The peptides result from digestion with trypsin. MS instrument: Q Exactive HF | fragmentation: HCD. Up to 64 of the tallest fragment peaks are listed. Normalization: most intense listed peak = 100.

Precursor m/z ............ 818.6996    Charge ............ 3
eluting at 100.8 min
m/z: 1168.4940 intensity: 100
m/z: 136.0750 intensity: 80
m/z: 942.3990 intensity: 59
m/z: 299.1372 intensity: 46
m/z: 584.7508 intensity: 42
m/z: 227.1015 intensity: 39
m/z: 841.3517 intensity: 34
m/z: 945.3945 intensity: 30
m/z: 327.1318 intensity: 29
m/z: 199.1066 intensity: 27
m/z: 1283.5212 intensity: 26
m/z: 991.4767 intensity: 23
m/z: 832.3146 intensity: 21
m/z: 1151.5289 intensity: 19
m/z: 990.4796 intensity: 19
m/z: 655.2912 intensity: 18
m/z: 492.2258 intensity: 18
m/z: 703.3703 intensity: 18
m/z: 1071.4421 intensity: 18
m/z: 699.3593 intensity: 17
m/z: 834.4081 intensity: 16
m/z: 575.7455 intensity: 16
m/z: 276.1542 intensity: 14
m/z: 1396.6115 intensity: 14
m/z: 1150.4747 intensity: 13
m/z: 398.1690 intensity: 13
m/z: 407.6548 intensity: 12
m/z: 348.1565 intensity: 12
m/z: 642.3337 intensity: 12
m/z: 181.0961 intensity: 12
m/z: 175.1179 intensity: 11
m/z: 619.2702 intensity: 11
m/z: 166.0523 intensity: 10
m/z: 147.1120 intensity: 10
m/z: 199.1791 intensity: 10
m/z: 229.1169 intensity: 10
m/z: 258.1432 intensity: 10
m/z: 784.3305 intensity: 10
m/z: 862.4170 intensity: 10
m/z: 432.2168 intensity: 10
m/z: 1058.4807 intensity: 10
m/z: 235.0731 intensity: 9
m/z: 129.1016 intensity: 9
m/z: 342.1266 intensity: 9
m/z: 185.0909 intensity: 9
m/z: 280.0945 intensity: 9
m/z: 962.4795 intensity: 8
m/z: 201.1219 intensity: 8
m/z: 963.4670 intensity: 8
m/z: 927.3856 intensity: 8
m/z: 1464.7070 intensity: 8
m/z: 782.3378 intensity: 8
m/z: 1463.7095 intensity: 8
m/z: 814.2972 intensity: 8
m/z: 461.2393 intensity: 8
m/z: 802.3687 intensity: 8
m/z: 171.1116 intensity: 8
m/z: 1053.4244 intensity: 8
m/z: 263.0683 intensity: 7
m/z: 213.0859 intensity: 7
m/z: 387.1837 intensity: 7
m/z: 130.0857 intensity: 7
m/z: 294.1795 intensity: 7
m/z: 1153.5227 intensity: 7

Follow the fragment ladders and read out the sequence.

Precursor: m/z 818.6996; charge: 3+; neutral mass: 2453.077 Da.

y ions: C-terminus first, starting mass water plus a proton (19.018):
y1 147.1120: +128.0942 = K
y2 276.1542: +129.0422 = E
y4 492.2258: +216.0716 = a gap consistent with D + T, or E + S
y5 655.2912: +163.0654 = Y
y6 784.3305: +129.0393 = E
y7 841.3517: +57.0212 = G
y8 942.3990: +101.0473 = T
y9 1071.4421: +129.0431 = E
y10 1168.4940: +97.0519 = P
y11 1283.5212: +115.0272 = D
y12 1396.6115: +113.0903 = L/I
Beyond the last y ion, up to the whole peptide (MH+): 1057.47 = a gap, not read here

Start at 1.007 (a proton) and follow the b series from the N-terminus:
b2 327.1318: +326.1245 = possibly Y + Y
b3 398.1690: +71.0372 = A
b? 832.3146: +434.1456 = a gap, not read here
b? 945.3945: +113.0799 = L/I
b? 1058.4807: +113.0862 = L/I

These singly charged ions give only part of the sequence: <326.1245>A<434.1456>LLLDPETGEY<216.0716>EK. I and L are not distinguished.

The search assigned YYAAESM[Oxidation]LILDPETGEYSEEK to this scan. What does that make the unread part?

- YY: calculated 326.127, observed 326.1245
- AESM[Oxidation]: calculated 434.147, observed 434.1456
- SE: calculated 216.075, observed 216.0716
Peptide mass: 2453.083 Da (calculated).

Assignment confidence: very high, 99%
Peaks accounted for: 129.1016 y1-H2O+, 130.0857 y1-NH3+, 136.0750 immonium Y, 147.1120 y1+, 185.0909 DP-CO internal, 199.1066 PE-CO internal, 201.1219 LD-CO internal, 213.0859 DP internal, 227.1015 PE internal, 229.1169 LD internal, 235.0731 SM[Oxidation] internal, 258.1432 y2-H2O+, 276.1542 y2+, 299.1372 a2+, 327.1318 b2+, 342.1266 DPE internal, 348.1565 SM[Oxidation]L internal, 387.1837 y3-H2O+, 398.1690 b3+, 461.2393 SM[Oxidation]LI internal, 492.2258 y4+, 575.7455 y10-H2O++, 584.7508 y10++, 655.2912 y5+, 784.3305 y6+, 814.2972 b7-H2O+, 832.3146 b7+, 841.3517 y7+, 927.3856 b8-H2O+, 942.3990 y8+, 945.3945 b8+, 1053.4244 y9-H2O+, 1058.4807 b9+, 1071.4421 y9+, 1150.4747 y10-H2O+, 1168.4940 y10+, 1283.5212 y11+, 1396.6115 y12+